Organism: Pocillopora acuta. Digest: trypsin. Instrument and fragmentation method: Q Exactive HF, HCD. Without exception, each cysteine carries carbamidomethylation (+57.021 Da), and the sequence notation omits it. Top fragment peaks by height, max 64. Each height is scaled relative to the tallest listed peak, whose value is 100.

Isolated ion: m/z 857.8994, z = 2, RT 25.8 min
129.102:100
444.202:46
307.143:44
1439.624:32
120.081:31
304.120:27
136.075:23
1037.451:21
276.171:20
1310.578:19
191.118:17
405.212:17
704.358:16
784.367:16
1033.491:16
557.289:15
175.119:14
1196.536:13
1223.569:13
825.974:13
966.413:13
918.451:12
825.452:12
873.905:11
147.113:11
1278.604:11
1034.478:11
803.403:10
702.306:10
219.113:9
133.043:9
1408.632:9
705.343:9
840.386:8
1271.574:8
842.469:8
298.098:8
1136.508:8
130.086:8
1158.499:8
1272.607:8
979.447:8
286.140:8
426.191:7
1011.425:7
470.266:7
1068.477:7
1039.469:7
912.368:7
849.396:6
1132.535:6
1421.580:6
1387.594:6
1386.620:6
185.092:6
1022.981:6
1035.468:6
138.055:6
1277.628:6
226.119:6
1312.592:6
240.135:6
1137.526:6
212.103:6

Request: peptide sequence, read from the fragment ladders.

The 2+ precursor at m/z 857.8994 corresponds to a neutral mass of 1713.784 Da.

y ladder (C-terminus first), start = water + proton (19.018):
y1 147.113: +128.095 = K
y2 307.143: +160.030 = C(+57.02)
y3 444.202: +137.059 = H
y4 557.289: +113.087 = L/I
y5 704.358: +147.069 = F
y7 918.451: +214.093 = a gap that fits D + V (order open)
y8 1033.491: +115.040 = D
y9 1196.536: +163.045 = Y
y10 1310.578: +114.042 = N
y11 1439.624: +129.046 = E
From the final y ion to the whole peptide (MH+): 275.17 = a gap that fits F + K (order open)

From the N-terminus, the b series, with one proton (1.007) as its origin:
b2 276.171: +275.164 = a gap that fits F + K (order open)
b3 405.212: +129.041 = E
b? 912.368: +507.156 = an unresolved gap
b? 1011.425: +99.057 = V
b? 1158.499: +147.074 = F
b? 1271.574: +113.075 = L/I
b? 1408.632: +137.058 = H
Gap from the last b ion to MH+ - H2O: 288.15 = an unresolved gap

Given the precursor mass, the b ion at 912.368 and the y ion at 918.451 break bonds that are 115.02 apart: D

Putting the steps together: [275.164]ENYDDVFLHCK. This is not a full sequence. L is written for L/I.

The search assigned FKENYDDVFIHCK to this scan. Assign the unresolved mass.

The gap of 275.164 is FK, calculated 275.163.
Total: 1713.782 Da calculated, 1713.784 Da from the precursor.

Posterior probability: 99%
Peak labels: 120.08 is immonium F; 129.10 is y1-18; 130.09 is y1-17; 133.04 is immonium C(cam); 136.08 is immonium Y; 147.11 is y1; 276.17 is b2; 298.10 is internal HC; 307.14 is y2; 405.21 is b3; 426.19 is y3-18; 444.20 is y3; 557.29 is y4; 704.36 is y5; 784.37 is y12(2+); 849.40 is precursor-17(2+); 912.37 is b7; 918.45 is y7; 1011.43 is b8; 1033.49 is y8; 1158.50 is b9; 1196.54 is y9; 1271.57 is b10; 1310.58 is y10; 1408.63 is b11; 1439.62 is y11